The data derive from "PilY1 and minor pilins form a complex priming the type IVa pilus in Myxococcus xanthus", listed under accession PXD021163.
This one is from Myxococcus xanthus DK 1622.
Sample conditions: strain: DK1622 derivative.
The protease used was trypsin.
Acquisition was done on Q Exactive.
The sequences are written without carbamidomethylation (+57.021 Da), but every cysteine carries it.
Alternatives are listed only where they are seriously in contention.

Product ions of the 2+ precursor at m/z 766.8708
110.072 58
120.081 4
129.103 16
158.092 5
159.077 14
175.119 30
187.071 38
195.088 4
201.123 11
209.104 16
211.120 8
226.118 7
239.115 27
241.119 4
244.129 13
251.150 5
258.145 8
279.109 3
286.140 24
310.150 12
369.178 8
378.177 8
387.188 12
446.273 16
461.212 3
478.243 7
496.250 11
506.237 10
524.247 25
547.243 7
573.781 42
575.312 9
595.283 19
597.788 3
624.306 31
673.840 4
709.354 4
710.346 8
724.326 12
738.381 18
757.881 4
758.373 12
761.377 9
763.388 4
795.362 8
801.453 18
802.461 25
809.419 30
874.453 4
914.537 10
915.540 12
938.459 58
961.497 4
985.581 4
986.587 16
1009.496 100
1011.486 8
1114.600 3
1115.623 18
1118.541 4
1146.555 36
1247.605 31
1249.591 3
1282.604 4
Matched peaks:
* 110.072 = H immonium
* 158.092 = y1-NH3
* 159.077 = a2
* 175.119 = y1
* 187.071 = b2
* 201.123 = int(VT)
* 209.104 = int(HA)
* 211.120 = int(TH-CO)
* 239.115 = int(TH)
* 258.145 = a3
* 286.140 = b3
* 310.150 = int(THA)
* 369.178 = b4-H2O
* 387.188 = b4
* 446.273 = y4
* 496.250 = y9-H2O²⁺
* 506.237 = b5-H2O
* 524.247 = b5
* 573.781 = y10²⁺
* 575.312 = y5
* 595.283 = b6
* 624.306 = y11²⁺
* 673.840 = y12²⁺
* 709.354 = y13²⁺
* 724.326 = b7
* 738.381 = y6
* 795.362 = b8
* 809.419 = y7
* 938.459 = y8
* 1009.496 = y9
* 1146.555 = y10
* 1247.605 = y11
Putative IDs:
1) DAVTHAEAYEGTLR, probability 99%
Modified residues: none; Elemental formula: C65H101N19O24; Calculated mass: 1531.7267 Da; Error: +0.2 ppm; Matched intensity: 74%; Cleavages seen: 11 of 13; From protein: GTP cyclohydrolase I (MXAN_2955, Q1D858); Position in protein: 155-168; Measured neutral mass: 1531.727 Da; Order not fixed by the main ion series: G11-L13